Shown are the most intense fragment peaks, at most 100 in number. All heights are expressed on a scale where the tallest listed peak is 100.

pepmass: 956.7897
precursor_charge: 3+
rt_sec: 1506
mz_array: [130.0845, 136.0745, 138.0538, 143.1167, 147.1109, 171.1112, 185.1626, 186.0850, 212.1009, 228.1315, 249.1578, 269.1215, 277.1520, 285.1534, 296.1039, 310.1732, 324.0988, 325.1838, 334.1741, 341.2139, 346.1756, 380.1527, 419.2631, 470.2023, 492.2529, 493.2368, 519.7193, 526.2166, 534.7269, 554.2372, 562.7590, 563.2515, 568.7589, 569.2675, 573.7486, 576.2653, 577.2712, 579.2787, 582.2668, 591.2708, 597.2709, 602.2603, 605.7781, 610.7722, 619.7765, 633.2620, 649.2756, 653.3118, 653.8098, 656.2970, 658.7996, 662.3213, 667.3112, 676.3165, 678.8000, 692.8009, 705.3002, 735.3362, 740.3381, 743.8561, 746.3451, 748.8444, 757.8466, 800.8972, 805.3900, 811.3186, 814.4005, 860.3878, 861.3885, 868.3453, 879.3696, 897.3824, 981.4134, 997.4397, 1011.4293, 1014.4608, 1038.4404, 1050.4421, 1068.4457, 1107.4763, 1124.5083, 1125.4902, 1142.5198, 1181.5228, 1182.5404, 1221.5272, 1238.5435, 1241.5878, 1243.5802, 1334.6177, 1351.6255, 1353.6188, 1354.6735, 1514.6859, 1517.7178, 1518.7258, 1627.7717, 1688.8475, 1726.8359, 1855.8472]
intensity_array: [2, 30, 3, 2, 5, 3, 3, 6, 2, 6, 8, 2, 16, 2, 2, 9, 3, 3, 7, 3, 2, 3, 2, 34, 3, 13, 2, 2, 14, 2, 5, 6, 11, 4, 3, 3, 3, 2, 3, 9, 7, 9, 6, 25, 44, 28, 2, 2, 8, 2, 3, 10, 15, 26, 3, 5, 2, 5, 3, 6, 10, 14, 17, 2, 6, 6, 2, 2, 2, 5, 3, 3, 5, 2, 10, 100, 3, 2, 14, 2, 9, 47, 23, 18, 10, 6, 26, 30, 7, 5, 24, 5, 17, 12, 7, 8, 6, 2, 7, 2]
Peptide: unknown

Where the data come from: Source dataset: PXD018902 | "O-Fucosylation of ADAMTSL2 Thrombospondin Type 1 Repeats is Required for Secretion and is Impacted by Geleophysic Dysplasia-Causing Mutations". The sample material stems from Mus musculus. Recorded for this sample: strain: HEK293T (expression host); material: purified recombinant ADAMTSL2-Myc-6xHis protein. Digestion enzyme: trypsin. Fragmentation: HCD; instrument: Q Exactive.